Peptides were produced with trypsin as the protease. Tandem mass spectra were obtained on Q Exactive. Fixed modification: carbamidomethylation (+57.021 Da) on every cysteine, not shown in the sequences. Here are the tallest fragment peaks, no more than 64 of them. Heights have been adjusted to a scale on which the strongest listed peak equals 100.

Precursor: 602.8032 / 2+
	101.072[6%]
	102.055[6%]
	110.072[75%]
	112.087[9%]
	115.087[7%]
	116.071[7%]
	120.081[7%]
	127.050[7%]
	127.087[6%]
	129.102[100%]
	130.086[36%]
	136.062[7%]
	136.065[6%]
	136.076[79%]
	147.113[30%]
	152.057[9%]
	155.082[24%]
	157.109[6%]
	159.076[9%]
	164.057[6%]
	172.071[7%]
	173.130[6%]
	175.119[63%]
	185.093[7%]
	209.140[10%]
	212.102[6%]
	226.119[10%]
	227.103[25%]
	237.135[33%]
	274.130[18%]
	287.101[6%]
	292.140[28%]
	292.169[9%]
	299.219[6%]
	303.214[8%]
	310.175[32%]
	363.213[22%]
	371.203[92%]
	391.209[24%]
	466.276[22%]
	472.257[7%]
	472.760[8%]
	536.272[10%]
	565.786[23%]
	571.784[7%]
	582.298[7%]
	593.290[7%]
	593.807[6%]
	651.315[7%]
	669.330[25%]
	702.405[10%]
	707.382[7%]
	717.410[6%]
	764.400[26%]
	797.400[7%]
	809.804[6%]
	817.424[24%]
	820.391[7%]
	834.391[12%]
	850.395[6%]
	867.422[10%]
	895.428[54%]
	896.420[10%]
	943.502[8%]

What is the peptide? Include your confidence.
RVDPNSPEYK
Probability: 0.99
Alternative assignments: none

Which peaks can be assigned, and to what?
102.055 is immonium E; 112.087 is immonium R-NH3; 129.102 is y1-H2O; 130.086 is y1-NH3; 136.076 is immonium Y; 147.113 is y1; 310.175 is y2; 371.203 is b3; 536.272 is y4; 582.298 is b5; 651.315 is b6-H2O; 669.330 is b6; 834.391 is y7; 895.428 is b8

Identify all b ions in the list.
b3, b5, b6 and b8.

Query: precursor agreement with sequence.
Using the theoretical m/z of 602.8015, one obtains an error of +2.9 ppm.

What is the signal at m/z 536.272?
The signal at m/z 536.272 is annotated y4: the last 4 residues (PEYK), charge 1+.